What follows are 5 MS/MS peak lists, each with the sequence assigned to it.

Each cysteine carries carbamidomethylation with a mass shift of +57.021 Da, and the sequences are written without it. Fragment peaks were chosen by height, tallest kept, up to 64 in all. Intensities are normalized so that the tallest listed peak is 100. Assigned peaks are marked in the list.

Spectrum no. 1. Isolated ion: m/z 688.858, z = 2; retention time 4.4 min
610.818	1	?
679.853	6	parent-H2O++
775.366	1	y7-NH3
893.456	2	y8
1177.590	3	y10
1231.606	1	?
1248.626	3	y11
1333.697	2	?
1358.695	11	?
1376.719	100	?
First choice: KAHFTASSSERR, probability 0.90
Modifications: none
Protein: Large ribosomal subunit protein uL24z (RPL26A, P51414)
Position in protein: 16-27
Organism: Arabidopsis thaliana

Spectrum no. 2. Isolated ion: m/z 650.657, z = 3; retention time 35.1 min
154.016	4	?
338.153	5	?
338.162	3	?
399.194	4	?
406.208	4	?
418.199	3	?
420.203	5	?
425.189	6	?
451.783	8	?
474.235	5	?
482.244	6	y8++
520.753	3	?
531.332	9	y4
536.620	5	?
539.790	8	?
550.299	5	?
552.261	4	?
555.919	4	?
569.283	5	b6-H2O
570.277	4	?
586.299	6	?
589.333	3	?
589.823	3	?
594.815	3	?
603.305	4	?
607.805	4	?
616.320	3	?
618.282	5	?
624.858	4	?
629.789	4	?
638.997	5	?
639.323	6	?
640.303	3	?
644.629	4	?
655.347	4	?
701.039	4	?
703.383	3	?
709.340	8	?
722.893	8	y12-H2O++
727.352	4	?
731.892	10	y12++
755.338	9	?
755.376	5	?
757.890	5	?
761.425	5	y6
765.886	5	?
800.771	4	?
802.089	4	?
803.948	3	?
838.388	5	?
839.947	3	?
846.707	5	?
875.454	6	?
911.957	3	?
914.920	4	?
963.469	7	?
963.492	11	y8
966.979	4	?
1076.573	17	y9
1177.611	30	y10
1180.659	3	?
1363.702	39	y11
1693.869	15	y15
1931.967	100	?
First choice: QQSGSVWTLSDTEVEKR, probability 0.99
Modifications: none
Protein: Uncharacterized protein At5g13310 (T31B5_130, Q9LYU5)
Position in protein: 43-59
Organism: Arabidopsis thaliana

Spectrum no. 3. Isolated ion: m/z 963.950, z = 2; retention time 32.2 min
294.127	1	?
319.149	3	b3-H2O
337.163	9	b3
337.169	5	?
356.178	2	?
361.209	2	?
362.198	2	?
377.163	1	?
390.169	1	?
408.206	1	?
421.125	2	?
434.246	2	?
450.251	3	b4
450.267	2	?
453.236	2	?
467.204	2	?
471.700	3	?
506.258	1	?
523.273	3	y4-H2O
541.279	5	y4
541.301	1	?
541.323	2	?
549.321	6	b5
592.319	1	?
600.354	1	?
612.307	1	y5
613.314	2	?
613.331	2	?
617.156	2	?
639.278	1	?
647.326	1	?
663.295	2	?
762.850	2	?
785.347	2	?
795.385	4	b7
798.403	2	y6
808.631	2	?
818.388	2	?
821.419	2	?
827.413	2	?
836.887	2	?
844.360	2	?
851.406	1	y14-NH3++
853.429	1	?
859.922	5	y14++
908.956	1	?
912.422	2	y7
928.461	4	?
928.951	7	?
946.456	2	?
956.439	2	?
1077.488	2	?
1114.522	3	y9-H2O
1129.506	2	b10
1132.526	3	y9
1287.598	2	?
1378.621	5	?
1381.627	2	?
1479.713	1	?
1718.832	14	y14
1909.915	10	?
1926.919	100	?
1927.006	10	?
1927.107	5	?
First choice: AHQLVMDGYNWAHEQK, probability 0.99
Modifications: none

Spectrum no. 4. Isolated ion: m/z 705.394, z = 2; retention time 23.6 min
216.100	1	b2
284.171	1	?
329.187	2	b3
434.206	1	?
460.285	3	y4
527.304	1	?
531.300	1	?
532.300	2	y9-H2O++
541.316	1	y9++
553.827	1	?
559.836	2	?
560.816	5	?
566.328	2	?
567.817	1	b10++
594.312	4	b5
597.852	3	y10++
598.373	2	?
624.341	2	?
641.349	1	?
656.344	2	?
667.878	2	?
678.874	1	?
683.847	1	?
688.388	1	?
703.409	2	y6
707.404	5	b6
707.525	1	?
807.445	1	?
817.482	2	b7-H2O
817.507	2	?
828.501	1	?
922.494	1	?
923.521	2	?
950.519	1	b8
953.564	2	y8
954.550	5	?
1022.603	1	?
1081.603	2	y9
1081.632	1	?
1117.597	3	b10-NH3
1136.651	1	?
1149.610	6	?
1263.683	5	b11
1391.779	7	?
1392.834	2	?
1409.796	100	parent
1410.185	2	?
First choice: SQIQHLKDAIEK, probability 0.90
Modifications: none

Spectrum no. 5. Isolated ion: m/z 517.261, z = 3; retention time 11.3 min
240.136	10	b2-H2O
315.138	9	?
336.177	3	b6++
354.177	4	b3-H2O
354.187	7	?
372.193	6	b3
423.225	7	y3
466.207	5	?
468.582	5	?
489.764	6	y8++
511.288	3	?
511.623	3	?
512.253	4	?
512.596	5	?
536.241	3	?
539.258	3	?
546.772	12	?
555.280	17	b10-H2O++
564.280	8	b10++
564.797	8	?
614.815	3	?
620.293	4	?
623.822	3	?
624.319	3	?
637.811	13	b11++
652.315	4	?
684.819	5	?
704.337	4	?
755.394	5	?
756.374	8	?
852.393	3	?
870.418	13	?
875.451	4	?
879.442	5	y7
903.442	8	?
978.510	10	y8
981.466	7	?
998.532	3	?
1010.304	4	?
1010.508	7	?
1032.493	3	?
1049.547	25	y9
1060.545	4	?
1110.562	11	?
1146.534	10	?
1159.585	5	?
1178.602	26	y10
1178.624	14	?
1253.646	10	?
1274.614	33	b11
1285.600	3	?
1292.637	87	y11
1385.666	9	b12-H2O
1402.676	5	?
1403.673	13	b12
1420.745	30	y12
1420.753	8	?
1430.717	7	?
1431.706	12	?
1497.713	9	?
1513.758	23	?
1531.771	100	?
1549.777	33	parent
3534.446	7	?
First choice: EKNEAVRGQDFEK, probability 0.99
Modifications: none
Protein: Chaperone protein ClpC1, chloroplastic (CLPC1, Q9FI56)
Position in protein: 520-532
Organism: Arabidopsis thaliana

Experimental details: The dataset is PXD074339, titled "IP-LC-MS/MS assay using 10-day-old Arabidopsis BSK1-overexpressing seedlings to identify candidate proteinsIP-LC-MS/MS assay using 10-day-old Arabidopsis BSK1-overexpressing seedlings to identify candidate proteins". Organism of origin: Arabidopsis thaliana. Seedling proteins extracted in sucrose/Tris buffer, anti-GFP magnetic bead immunoprecipitation, DTT reduction, iodoacetamide alkylation, trypsin digestion; Easy-nLC 1200 coupled to timsTOF Pro LC-MS/MS. Recorded for this sample: material: seedlings; time: 10 days; extract: anti-GFP immunoprecipitation. The digest was prepared with trypsin. Acquired on timsTOF Pro with CID.